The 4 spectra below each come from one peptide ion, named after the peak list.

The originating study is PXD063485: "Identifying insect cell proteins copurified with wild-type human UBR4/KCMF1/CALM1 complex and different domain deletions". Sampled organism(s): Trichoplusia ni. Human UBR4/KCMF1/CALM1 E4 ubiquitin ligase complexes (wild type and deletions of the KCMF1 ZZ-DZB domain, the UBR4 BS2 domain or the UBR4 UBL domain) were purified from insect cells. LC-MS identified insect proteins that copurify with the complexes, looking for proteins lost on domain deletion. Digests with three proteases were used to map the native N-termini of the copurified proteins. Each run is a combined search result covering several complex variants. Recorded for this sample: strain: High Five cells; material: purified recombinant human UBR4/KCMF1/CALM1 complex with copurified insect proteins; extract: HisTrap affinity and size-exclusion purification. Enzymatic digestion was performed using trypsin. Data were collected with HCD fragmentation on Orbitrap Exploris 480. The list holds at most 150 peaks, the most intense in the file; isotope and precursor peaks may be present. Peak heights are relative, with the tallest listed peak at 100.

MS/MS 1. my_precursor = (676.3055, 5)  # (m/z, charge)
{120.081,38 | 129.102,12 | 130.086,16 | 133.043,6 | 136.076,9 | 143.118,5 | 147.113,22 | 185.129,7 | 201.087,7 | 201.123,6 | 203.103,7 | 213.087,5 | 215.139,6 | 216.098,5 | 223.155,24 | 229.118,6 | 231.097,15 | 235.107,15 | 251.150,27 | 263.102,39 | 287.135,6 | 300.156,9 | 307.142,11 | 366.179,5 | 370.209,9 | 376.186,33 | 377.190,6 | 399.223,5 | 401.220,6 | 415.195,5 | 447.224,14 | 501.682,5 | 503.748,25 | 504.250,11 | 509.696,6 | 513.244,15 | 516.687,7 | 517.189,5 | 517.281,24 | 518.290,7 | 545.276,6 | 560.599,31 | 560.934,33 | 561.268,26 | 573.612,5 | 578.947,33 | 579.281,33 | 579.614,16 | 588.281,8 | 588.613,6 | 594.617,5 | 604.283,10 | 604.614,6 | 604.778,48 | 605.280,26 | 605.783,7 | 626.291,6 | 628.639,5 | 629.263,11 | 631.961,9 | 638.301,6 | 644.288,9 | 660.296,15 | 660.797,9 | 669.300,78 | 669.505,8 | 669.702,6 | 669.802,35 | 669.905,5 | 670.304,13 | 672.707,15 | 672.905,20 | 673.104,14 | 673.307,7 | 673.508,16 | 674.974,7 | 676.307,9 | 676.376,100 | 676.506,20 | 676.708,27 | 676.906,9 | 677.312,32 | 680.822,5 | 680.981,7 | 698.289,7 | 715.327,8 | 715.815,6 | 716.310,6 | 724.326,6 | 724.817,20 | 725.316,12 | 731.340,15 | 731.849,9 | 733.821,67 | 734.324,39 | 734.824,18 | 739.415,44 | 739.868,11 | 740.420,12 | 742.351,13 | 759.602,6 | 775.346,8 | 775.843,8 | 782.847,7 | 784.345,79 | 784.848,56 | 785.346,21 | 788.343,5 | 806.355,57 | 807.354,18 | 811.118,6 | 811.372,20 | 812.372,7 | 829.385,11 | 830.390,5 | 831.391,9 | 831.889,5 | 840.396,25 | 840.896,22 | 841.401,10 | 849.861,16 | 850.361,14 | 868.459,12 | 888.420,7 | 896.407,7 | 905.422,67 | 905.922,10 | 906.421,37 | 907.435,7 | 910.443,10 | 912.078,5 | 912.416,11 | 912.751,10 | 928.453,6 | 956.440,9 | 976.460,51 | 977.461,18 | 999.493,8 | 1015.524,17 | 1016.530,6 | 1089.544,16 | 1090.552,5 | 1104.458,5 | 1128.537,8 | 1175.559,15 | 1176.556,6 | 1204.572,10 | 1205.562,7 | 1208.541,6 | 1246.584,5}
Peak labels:
147.11 → y1
503.75 → y9^2
1208.54 → y11
604.78 → y11^2
669.30 → y12^2
733.82 → y13^2
784.35 → y14^2
849.86 → y15^2
912.08 → y24^3
251.15 → b2
366.18 → b3
513.24 → b4
644.29 → b5
715.33 → b6
840.40 → b14^2
560.60 → b14^3
604.28 → b15^3
956.44 → b16^2
680.98 → b17^3
129.10 → y1-18
130.09 → y1-17
888.42 → y8-17
660.30 → y12-18^2
724.82 → y13-18^2
775.35 → y14-18^2
831.39 → b14-18^2
223.16 → a2
672.71 → parent-18^5
672.91 → parent-17^5
676.31 → parent^5
201.12 → internal SI
203.10 → internal TE-28
213.09 → internal TE-18
216.10 → internal TN
229.12 → internal LD
231.10 → internal TE
235.11 → internal DF-28
263.10 → internal DF
376.19 → internal LDF
120.08 → immonium F
136.08 → immonium Y
377.19 → internal LDF iso1
504.25 → y9^2 iso1
560.93 → b14^3 iso1
561.27 → b14^3 iso2
604.61 → b15^3 iso1
605.28 → y11^2 iso1
605.78 → y11^2 iso2
660.80 → y12-18^2 iso1
669.80 → y12^2 iso1
670.30 → y12^2 iso2
673.10 → parent-17^5 iso1
673.31 → parent-17^5 iso2
673.51 → parent-17^5 iso3
676.51 → parent^5 iso1
676.71 → parent^5 iso2
676.91 → parent^5 iso3
725.32 → y13-18^2 iso1
734.32 → y13^2 iso1
734.82 → y13^2 iso2
775.84 → y14-18^2 iso1
784.85 → y14^2 iso1
785.35 → y14^2 iso2
831.89 → b14-18^2 iso1
840.90 → b14^2 iso1
841.40 → b14^2 iso2
850.36 → y15^2 iso1
912.42 → y24^3 iso1
912.75 → y24^3 iso2
Proposed sequence: HLDFMASIRKYDSDMTEESDTNRSGQSEK
ID confidence: fairly high
Close rivals: none found
Modifications: none; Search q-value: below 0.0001; Protein: Kinesin light chain (LOC113503845, A0A7E5WLX2); Neutral mass: 3376.491 Da

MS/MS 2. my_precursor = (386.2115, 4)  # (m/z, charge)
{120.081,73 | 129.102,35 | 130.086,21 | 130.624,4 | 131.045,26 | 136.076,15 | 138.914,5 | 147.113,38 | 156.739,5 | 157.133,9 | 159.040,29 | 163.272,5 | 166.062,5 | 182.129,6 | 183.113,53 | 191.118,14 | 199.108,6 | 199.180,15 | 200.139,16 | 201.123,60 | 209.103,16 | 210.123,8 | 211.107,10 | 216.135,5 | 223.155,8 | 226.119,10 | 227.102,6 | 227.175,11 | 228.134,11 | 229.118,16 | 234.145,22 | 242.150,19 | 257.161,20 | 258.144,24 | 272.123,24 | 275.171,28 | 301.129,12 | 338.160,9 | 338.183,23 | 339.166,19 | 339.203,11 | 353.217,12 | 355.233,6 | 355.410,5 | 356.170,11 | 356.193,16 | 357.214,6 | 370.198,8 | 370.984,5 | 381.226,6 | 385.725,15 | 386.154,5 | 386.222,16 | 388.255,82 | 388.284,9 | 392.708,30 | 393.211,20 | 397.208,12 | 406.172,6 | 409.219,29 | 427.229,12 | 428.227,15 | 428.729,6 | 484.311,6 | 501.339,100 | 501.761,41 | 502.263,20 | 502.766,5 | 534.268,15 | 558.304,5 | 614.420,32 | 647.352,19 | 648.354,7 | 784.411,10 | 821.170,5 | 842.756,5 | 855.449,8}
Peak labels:
147.11 → y1
234.15 → y2
397.21 → y3
199.11 → y3^2
534.27 → y4
647.35 → y5
784.41 → y6
392.71 → y6^2
855.45 → y7
428.23 → y7^2
501.76 → y8^2
558.30 → y9^2
228.13 → b2
356.19 → b3
427.23 → b4
129.10 → y1-18
130.09 → y1-17
216.14 → y2-18
210.12 → b2-18
211.11 → b2-17
338.18 → b3-18
339.17 → b3-17
409.22 → b4-18
200.14 → a2
356.17 → internal FAH
120.08 → immonium F
136.08 → immonium Y
393.21 → y6^2 iso1
428.73 → y7^2 iso1
502.26 → y8^2 iso1
502.77 → y8^2 iso2
648.35 → y5 iso1
Proposed sequence: QVQAIFAHLHYSK
ID confidence: high
Close rivals: none found
Modifications: none; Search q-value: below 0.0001; Protein: ubiquitinyl hydrolase 1 (LOC113492721, A0A7E5VD15); Neutral mass: 1540.817 Da

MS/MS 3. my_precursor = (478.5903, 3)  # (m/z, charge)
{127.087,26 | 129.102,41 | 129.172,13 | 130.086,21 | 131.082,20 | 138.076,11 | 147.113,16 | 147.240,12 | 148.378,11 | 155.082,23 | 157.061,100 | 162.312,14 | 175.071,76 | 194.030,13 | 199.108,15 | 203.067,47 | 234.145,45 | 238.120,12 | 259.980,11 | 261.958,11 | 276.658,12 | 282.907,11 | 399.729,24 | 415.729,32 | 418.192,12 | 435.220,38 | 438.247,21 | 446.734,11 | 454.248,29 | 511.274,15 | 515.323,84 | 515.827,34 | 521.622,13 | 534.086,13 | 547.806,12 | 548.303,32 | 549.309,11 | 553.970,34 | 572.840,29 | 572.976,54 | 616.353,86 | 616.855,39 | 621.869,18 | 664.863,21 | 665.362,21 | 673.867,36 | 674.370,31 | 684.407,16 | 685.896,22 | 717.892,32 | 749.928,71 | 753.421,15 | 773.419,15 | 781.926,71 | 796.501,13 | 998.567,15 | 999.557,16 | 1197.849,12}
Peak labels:
147.11 → y1
234.15 → y2
435.22 → y4
548.30 → y5
515.32 → y9^2
572.84 → y10^2
616.35 → y11^2
673.87 → y12^2
203.07 → b2
129.10 → y1-18
130.09 → y1-17
418.19 → y4-17
664.86 → y12-18^2
175.07 → a2
515.83 → y9^2 iso1
549.31 → y5 iso1
616.86 → y11^2 iso1
665.36 → y12-18^2 iso1
674.37 → y12^2 iso1
Proposed sequence: SDSDLRLVISNSK
ID confidence: high
Close rivals: none found
Modifications: none; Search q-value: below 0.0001; Neutral mass: 1432.749 Da

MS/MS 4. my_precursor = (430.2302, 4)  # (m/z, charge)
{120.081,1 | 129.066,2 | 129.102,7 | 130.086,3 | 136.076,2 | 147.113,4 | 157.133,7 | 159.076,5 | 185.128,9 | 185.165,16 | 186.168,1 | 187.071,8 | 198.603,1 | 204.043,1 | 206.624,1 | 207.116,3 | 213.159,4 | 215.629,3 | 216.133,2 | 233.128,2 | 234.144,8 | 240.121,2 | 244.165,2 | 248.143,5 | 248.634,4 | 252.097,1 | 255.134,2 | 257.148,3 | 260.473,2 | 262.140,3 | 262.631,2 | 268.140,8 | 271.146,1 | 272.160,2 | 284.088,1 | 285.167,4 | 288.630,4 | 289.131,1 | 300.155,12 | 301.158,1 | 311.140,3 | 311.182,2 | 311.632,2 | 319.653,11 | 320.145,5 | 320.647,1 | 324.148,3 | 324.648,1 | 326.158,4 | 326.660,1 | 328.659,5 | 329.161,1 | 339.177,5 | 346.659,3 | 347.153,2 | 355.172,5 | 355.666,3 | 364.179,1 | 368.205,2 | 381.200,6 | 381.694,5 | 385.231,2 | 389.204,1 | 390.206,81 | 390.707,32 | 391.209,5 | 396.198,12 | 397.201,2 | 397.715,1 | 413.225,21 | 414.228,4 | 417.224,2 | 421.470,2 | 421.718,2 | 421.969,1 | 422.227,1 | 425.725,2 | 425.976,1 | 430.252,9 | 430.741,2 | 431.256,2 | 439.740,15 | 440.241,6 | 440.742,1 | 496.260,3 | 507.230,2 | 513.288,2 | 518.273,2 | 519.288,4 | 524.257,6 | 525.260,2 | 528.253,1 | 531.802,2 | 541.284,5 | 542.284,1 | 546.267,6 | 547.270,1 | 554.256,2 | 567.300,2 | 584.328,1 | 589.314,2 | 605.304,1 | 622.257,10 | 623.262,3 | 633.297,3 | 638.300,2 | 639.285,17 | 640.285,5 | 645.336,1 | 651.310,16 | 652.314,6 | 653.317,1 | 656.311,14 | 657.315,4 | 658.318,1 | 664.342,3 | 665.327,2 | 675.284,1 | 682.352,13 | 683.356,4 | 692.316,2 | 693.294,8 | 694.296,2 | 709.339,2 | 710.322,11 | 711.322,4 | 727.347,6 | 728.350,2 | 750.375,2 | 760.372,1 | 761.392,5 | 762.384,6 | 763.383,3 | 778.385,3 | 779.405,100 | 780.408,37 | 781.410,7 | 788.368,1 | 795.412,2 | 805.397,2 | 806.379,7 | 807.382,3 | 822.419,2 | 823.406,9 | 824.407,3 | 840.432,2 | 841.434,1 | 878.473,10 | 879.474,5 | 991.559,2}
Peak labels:
147.11 → y1
234.14 → y2
519.29 → y4
682.35 → y5
779.41 → y6
390.21 → y6^2
260.47 → y6^3
878.47 → y7
439.74 → y7^2
991.56 → y8
531.80 → y9^2
589.31 → y10^2
285.17 → b2
413.23 → b4
207.12 → b4^2
541.28 → b5
271.15 → b5^2
656.31 → b6
328.66 → b6^2
727.35 → b7
364.18 → b7^2
840.43 → b8
129.10 → y1-18
130.09 → y1-17
216.13 → y2-18
664.34 → y5-18
665.33 → y5-17
761.39 → y6-18
762.38 → y6-17
381.20 → y6-18^2
381.69 → y6-17^2
268.14 → b2-17
339.18 → b3-17
396.20 → b4-17
198.60 → b4-17^2
524.26 → b5-17
262.14 → b5-18^2
262.63 → b5-17^2
638.30 → b6-18
639.29 → b6-17
319.65 → b6-18^2
320.15 → b6-17^2
709.34 → b7-18
710.32 → b7-17
355.17 → b7-18^2
355.67 → b7-17^2
822.42 → b8-18
823.41 → b8-17
385.23 → a4
513.29 → a5
425.73 → parent-18^4
425.98 → parent-17^4
129.07 → internal AG
157.13 → internal AL-28
159.08 → internal DA-28
185.13 → internal AL
185.17 → internal LV-28
187.07 → internal DA
213.16 → internal LV
300.16 → internal DAL
417.22 → internal PYR
546.27 → internal PYRE
633.30 → internal PYRES
136.08 → immonium Y
186.17 → internal LV-28 iso1
301.16 → internal DAL iso1
320.65 → b6-17^2 iso1
329.16 → b6^2 iso1
390.71 → y6^2 iso1
391.21 → y6^2 iso2
397.20 → b4-17 iso1
414.23 → b4 iso1
440.24 → y7^2 iso1
440.74 → y7^2 iso2
525.26 → b5-17 iso1
542.28 → b5 iso1
547.27 → internal PYRE iso1
640.29 → b6-17 iso1
657.32 → b6 iso1
658.32 → b6 iso2
683.36 → y5 iso1
711.32 → b7-17 iso1
728.35 → b7 iso1
763.38 → y6-17 iso1
780.41 → y6 iso1
781.41 → y6 iso2
824.41 → b8-17 iso1
841.43 → b8 iso1
879.47 → y7 iso1
Proposed sequence: QRAGQDALVPYRESK
ID confidence: high
Close rivals: none found
Modifications: none; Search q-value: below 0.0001; Protein: Kinesin-like protein KIF20B isoform X1 (LOC113499871, A0A7E5W7P1); Neutral mass: 1716.892 Da